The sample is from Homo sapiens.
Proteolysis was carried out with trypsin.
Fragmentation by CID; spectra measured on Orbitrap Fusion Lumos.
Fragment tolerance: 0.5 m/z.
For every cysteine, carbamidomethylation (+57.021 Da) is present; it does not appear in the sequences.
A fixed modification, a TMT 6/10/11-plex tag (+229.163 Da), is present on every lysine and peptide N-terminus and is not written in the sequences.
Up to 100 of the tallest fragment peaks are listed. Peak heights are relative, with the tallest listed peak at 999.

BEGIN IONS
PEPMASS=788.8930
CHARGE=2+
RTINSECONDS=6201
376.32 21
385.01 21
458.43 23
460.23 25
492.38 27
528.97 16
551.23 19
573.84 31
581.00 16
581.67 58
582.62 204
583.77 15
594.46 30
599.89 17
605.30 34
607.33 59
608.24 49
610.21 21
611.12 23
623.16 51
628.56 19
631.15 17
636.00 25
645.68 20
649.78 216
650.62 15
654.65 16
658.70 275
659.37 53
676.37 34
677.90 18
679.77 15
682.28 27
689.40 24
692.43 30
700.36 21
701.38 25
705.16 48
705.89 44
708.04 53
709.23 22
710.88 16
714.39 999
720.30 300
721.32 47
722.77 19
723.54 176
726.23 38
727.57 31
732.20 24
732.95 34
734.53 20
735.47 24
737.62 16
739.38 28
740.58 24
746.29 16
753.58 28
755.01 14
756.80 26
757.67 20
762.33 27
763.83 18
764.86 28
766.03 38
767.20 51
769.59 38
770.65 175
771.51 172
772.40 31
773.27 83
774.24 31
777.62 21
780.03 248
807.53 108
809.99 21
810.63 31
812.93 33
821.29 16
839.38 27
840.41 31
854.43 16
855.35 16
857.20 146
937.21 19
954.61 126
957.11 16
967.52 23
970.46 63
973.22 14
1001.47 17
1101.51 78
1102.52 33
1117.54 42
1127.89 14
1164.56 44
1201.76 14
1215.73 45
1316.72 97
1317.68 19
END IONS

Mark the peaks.
mz,ion
623.16,y5
857.20,y7 +SF
970.46,y8 +L
1117.54,y9 +F
460.23,b2 +TE
607.33,b3 +F
720.30,b4 +L
807.53,b5 +S
954.61,b6 +F
1101.51,b7 +M[+15.9949]
1215.73,b8 +N
1316.72,b9 +T
605.30,y5-H2O
839.38,y7-H2O
840.41,y7-NH3
692.43,a4
780.03,precursor-H2O^2
721.32,b4 13C
1102.52,b7 13C
1317.68,b9 13C

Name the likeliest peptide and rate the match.
TEFLSFM[+15.9949]NTEL
Assignment confidence: 0.99

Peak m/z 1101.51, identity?
Ion: b7. m/z: 1101.51. Corresponds to the first 7 residues (TEFLSFM), charge 1+.